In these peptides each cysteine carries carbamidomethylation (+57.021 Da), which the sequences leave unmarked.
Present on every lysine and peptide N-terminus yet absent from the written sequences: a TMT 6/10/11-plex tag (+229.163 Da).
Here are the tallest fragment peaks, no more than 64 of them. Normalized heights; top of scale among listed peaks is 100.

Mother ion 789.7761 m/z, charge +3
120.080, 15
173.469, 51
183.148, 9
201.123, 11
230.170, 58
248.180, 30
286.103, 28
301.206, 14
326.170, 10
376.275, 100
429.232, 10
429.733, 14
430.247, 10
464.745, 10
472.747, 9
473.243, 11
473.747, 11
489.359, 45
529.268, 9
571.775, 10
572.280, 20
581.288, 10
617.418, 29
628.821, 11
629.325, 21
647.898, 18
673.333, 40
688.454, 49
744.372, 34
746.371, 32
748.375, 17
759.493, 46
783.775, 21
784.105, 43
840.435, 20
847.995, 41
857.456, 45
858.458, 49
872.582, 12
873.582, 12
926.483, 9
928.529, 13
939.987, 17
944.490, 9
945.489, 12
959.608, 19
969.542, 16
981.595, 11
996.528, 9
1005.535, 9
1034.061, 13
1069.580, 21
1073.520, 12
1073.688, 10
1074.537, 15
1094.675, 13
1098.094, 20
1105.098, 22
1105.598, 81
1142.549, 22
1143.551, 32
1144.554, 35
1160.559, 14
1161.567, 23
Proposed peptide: none found
Measured neutral mass: 2366.306 Da

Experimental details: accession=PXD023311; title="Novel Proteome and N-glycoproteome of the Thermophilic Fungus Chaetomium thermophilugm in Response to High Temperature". The sample derives from Thermochaetoides thermophila. Recorded for this sample: strain: CGMCC 3.17990; material: mycelium; medium: CCM medium; time: 3 days growth; temperature: 30, 50 and 55 °C mixed in one TMT set; fraction: 9. Proteins were proteolysed with trypsin. Mass spectrometer Q Exactive Plus, fragmentation HCD.